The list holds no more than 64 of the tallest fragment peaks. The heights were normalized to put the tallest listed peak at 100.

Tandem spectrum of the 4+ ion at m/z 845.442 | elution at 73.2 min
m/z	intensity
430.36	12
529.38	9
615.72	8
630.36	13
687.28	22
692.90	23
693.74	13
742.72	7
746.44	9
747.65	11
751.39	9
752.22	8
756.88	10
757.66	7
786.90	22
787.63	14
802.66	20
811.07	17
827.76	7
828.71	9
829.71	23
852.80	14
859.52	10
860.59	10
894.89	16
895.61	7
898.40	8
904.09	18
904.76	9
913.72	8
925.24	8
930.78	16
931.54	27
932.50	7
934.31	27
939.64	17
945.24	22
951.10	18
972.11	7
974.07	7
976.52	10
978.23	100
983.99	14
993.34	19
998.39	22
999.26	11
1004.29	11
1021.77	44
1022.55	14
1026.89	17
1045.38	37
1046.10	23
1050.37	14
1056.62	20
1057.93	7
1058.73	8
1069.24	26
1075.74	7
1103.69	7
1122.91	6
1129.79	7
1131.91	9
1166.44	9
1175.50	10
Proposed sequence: IVATGSGSPVAYGVLEAMYKPGISVEDGTVLAAR
Probability: 99%
Chemical formula: C150H244N38O48S
Theoretical neutral mass: 3377.7541 Da
Explained intensity: 27%
Cleavages seen: 13 of 33
Measured neutral mass: 3377.739 Da
Order not fixed by the main ion series: I1-Y12, G13-L15, P21-I23, D27-G28, T29-V30, L31-R34
Annotated peaks:
ion	m/z
b(19)^2+	934.31
y(9)	931.54
b(17)^2+	786.90
b(20)^2+	998.39
y(8)	802.66
y(17)^2+	904.09
y(18)^2+	939.64
b(18)^2+	852.80
y(6)	630.36
y(4)	430.36
y(19)^2+	1004.29
b(24)^2+	1175.50
y(5) or b(6)	529.38
b(23)^2+	1131.91
b(19)-H2O^2+	925.24
y(9) isotope	932.50
b(12)	1103.69
y(22)-H2O^2+	1129.79

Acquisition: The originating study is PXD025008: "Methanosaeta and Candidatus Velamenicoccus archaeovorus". Sample details: run type: fraction series; organism: Methanosaeta and Candidatus Velamenicoccus archaeovorus (enrichment culture); material: cells; medium: methanogenic medium with limonene as carbon source; fraction: gel slice 10. The proteins had been digested by trypsin. Instrument used: LTQ Orbitrap Velos. Fragmentation used: CID. Fragment m/z values are accurate only to about 0.5.